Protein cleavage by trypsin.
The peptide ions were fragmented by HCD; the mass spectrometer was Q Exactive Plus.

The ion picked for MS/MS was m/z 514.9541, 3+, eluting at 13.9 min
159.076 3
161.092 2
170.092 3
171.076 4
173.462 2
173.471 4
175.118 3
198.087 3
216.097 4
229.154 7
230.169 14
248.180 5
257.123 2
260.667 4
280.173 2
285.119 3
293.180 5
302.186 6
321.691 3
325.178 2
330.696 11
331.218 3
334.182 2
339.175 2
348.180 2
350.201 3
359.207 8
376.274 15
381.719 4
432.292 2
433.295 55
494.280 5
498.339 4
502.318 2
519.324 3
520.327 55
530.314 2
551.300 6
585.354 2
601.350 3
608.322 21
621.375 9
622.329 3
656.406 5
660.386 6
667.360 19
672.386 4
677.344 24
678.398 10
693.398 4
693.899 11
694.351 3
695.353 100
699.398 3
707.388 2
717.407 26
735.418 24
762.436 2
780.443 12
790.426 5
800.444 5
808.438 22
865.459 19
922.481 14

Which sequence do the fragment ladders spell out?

The 3+ precursor ion, m/z 514.9541, has neutral mass 1541.840 Da.

The y-ion series, read from the C-terminus, with a start of 19.018 (water plus a proton):
y1 376.274: +357.256 = K(+229.16)
y2 433.295: +57.021 = G
y3 520.327: +87.032 = S
y4 621.375: +101.048 = T
y5 678.398: +57.023 = G
y6 735.418: +57.020 = G
Gap from the last y ion to MH+: 807.43 = residues not identified by this step

We read the b series from the N-terminus, starting from a proton (1.007):
b1 331.218: +330.211 = T with the terminal +229.16
b2 494.280: +163.062 = Y
b3 551.300: +57.020 = G
b4 608.322: +57.022 = G
b5 695.353: +87.031 = S
b6 808.438: +113.085 = L/I
b7 865.459: +57.021 = G
b8 922.481: +57.022 = G

Sequence matched: (+229.16)-TYGGSIGGTSGK(+229.16) (theoretical mass 1541.846 Da). The ladders do not distinguish L from I.

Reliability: 99%
Peak labels: 159.076: internal GT, 198.087: internal GGT-H2O, 216.097: internal GGT, 230.169: whole tag, 260.667: y3^2, 302.186: y4-H2O^2, 330.696: y5-H2O^2, 331.218: b1, 359.207: y6-H2O^2, 376.274: y1, 433.295: y2, 494.280: b2, 502.318: y3-H2O, 520.327: y3, 551.300: b3, 608.322: b4, 621.375: y4, 660.386: y5-H2O, 667.360: a5, 677.344: b5-H2O, 678.398: y5, 695.353: b5, 717.407: y6-H2O, 735.418: y6, 780.443: a6, 790.426: b6-H2O, 808.438: b6, 865.459: b7, 922.481: b8